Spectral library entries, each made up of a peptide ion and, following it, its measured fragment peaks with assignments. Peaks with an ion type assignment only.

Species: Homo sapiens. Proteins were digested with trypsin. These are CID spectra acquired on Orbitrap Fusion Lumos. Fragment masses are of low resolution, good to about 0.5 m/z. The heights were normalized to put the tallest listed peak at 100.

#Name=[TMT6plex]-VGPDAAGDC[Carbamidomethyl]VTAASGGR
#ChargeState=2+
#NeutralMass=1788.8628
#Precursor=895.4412
Mass       Abundance  label
--------------------------------
301.26     14.6       a1
329.29     27.3       b1
386.27     10.1       b2
598.38     100.0      b4
599.34     50.3       b4 M+1
619.40     11.2       y7
669.41     12.1       b5
797.52     8.9        b7
878.54     58.6       y9
912.54     34.1       b8
1050.58    11.1       y11
1121.72    10.6       y12
1192.67    66.0       y13
1404.60    12.1       y15
1461.73    25.3       y16
END
Certainty: firm

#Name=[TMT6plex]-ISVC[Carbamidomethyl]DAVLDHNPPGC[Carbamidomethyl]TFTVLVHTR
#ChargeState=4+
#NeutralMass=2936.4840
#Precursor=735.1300
Mass       Abundance  label
--------------------------------
413.26     38.3       y3
512.37     65.3       y4
513.34     17.6       y4 M+1
579.56     17.8       y15+++
625.42     100.0      y5
626.36     36.8       y5 M+1
670.59     19.5       b10++
712.36     28.2       y19+++
724.50     39.0       y6
727.41     53.9       b11++
743.24     49.0       y13++
776.14     42.8       b12++
804.49     22.2       b5
825.61     63.1       y7
826.60     23.2       y7 M+1
852.93     19.4       b14++
875.53     18.0       b6
888.46     24.9       b22+++
933.29     56.2       b15++
983.50     25.3       b16++
1108.00    27.7       b18++
END
Certainty: firm

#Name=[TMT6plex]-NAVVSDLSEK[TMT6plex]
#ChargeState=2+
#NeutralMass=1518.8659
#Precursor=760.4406
Mass       Abundance  label
--------------------------------
344.25     31.7       b1
376.33     36.2       y1
387.25     14.4       a2
415.26     44.3       b2
486.39     13.2       a3
505.37     15.2       y2
514.35     75.0       b3
592.41     26.4       y3
613.46     53.4       b4
700.45     23.0       b5
705.51     100.0      y4
706.49     10.1       y4 M+1
751.73     76.1       parent-H2O++
815.53     98.2       b6
820.47     14.7       y5
907.60     76.4       y6
928.58     17.8       b7
1006.63    93.0       y7
1015.64    12.8       b8
1105.72    41.1       y8
1144.70    31.9       b9
1176.73    30.4       y9
END
Certainty: firm

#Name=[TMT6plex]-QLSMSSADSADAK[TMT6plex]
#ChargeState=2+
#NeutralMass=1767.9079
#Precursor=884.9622
Mass       Abundance  label
--------------------------------
358.25     18.9       b1
376.30     9.1        y1
447.38     75.5       y2
471.39     11.9       b2
558.41     11.9       b3
562.37     7.5        y3
633.36     5.8        y4
671.41     5.8        b4-H2O
689.45     14.8       b4
720.49     57.7       y5
776.50     17.9       b5
835.66     18.7       y6
863.63     20.5       b6
876.13     31.3       parent-H2O++
906.51     11.9       y7
934.62     8.6        b7
993.59     13.6       y8
1049.59    68.3       b8
1050.55    6.1        b8 M+1
1080.62    29.2       y9
1136.70    7.6        b9
1211.68    15.2       y10
1298.70    26.2       y11
1322.69    100.0      b11
1323.71    8.3        b11 M+1
1393.76    12.4       b12
1411.80    25.3       y12
END
Certainty: firm

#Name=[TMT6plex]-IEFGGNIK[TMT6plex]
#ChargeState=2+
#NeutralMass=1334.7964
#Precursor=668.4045
Mass       Abundance  label
--------------------------------
315.29     28.0       a1
343.28     35.2       b1
376.28     51.9       y1
444.35     13.2       a2
472.33     85.8       b2
489.44     19.1       y2
591.48     14.0       a3
603.48     12.6       y3
619.42     32.6       b3
659.71     72.2       parent-H2O++
676.49     10.8       b4
717.48     56.9       y5
847.52     39.2       b6
864.53     100.0      y6
960.59     42.7       b7
975.58     11.4       y7-H2O
993.61     96.3       y7
994.47     10.3       y7 M+1
END
Certainty: firm